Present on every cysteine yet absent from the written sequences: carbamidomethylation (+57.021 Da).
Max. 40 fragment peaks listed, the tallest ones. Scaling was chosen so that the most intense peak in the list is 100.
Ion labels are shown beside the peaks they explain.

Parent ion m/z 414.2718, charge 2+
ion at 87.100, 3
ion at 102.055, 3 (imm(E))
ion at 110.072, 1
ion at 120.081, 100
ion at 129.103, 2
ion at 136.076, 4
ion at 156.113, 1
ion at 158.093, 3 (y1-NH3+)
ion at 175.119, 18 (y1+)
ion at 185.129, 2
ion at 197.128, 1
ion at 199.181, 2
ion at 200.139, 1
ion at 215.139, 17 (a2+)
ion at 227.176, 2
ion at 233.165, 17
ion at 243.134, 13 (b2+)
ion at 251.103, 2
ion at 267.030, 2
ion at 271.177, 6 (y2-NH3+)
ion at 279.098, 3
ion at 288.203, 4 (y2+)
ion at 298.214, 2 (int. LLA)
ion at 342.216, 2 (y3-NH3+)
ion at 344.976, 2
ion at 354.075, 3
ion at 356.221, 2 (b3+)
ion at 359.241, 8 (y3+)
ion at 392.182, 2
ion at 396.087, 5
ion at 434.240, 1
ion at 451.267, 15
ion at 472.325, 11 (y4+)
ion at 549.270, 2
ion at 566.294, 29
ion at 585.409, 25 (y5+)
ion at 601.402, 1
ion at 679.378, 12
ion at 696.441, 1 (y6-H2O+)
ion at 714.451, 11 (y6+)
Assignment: LELLALR
Confidence: near certain, 99%
Chemical formula: C38H70N10O10 | Theoretical neutral mass: 826.5276 Da | Mass error: +1.7 ppm | Matched intensity: 37% | Bond coverage: 6 of 6 | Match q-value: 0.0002

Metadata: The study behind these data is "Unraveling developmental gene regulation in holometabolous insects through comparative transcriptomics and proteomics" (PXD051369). Sample: Bombyx mori. Sample details: material: whole animal; time: egg, freshly laid (white); stage: egg. Peptides were generated by digestion with trypsin. Measured on Orbitrap Exploris 480 (HCD).